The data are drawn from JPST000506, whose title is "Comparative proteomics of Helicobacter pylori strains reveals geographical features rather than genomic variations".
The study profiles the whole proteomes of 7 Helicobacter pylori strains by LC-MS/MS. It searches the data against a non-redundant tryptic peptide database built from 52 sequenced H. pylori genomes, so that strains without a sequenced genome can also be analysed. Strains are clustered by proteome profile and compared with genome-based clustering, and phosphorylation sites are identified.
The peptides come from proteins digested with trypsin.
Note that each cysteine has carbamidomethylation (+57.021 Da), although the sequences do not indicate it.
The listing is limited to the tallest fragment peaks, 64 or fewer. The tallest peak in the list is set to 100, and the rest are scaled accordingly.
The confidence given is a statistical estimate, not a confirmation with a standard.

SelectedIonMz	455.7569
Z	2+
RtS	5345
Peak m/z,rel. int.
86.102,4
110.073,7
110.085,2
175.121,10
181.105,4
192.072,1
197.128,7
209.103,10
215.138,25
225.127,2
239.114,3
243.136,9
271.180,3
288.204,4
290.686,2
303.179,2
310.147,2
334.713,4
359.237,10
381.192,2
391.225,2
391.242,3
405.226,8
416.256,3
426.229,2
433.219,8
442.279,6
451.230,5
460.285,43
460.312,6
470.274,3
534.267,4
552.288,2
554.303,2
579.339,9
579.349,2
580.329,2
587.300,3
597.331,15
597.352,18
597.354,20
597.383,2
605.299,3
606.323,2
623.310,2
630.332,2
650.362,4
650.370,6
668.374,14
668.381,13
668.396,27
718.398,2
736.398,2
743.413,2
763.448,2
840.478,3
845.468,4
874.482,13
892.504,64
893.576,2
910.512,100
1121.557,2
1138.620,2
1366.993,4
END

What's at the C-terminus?
R, arginine.

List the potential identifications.
ELAHTAIR (near certain)

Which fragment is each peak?
precursor at 910.51, y4 at 460.29, a2 at 215.14, y5 at 597.35, y6 at 668.38, y1 at 175.12, y3 at 359.24, y5-H2O at 579.34, b2 at 243.14, b4-H2O at 433.22, imm(H) at 110.07, y4-H2O at 442.28, y6-H2O at 650.37, b4 at 451.23, b5-H2O at 534.27, y2 at 288.20, y2-NH3 at 271.18, b6-H2O at 605.30, y7++ at 391.24, b7 at 736.40, b7-H2O at 718.40, b2-H2O at 225.13, y7-H2O at 763.45, y5-NH3 at 580.33, internal AHTA at 381.19, b6 at 623.31, b5 at 552.29

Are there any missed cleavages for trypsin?
Missed sites: 0.